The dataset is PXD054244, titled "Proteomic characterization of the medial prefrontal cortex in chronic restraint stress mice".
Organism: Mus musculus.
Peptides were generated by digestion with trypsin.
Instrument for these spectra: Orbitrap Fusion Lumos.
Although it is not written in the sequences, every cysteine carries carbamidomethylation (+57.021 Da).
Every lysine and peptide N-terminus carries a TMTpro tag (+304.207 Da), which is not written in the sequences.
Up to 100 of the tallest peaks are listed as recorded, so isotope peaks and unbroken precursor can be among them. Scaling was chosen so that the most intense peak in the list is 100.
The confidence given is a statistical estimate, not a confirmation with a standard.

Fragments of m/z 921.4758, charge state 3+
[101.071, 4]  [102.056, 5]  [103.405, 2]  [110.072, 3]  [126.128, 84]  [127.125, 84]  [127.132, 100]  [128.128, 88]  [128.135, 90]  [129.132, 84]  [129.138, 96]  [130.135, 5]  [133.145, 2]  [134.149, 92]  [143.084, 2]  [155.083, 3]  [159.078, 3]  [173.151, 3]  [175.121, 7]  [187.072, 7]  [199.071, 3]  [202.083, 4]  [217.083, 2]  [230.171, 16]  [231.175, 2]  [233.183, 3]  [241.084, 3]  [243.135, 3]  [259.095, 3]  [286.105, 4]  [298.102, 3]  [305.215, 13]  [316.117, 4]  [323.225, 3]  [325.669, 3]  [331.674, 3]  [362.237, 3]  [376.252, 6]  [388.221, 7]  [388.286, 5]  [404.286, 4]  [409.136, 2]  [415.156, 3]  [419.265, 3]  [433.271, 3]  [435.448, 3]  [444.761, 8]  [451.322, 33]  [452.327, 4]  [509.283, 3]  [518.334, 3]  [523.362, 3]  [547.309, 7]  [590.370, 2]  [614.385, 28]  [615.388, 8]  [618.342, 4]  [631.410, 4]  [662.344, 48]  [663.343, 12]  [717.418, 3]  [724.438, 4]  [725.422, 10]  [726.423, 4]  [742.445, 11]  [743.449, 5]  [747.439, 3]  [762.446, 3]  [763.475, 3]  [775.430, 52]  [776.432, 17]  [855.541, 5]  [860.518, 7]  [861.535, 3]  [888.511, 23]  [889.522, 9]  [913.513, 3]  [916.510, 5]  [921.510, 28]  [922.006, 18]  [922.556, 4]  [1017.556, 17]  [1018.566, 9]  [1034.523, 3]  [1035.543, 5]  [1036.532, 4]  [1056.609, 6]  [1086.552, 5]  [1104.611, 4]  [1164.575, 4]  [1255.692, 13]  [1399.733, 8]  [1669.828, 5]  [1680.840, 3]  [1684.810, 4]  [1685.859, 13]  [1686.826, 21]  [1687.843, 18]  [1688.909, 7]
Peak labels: 101.071 imm. Q, 102.056 imm. E, 126.128 reporter, 127.125 reporter, 127.132 reporter, 128.128 reporter, 128.135 reporter, 129.132 reporter, 129.138 reporter, 130.135 reporter, 133.145 reporter, 134.149 reporter, 159.078 int. AS, 187.072 int. EG, 199.071 int. ES-H2O, 202.083 int. SN, 217.083 int. ES, 241.084 int. EE-H2O, 243.135 int. IE, 259.095 int. EE, 298.102 int. EGE-H2O, 305.215 intact tag, 316.117 int. EGE, 376.252 b1, 433.271 b2, 451.322 y1, 452.327 y1+i, 614.385 y2, 615.388 y2+i, 662.344 b4, 663.343 b4+i, 724.438 y3-H2O, 725.422 y3-NH3, 726.423 y3-NH3+i, 742.445 y3, 743.449 y3+i, 747.439 a5, 775.430 b5, 776.432 b5+i, 860.518 a6, 888.511 b6, 889.522 b6+i, 1017.556 b7, 1018.566 b7+i, 1056.609 y6
Best hit: AGNDLIESSEGEEASNLQYK, near certain
Explained intensity: 78%
Bonds covered: 10 of 19
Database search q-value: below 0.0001
From protein: Dystonin (Dst, Q91ZU6)
Protein's organism: Mus musculus
Precursor neutral mass: 2761.406 Da
Order taken from the database: N3-D4, S8-A14, S15-L17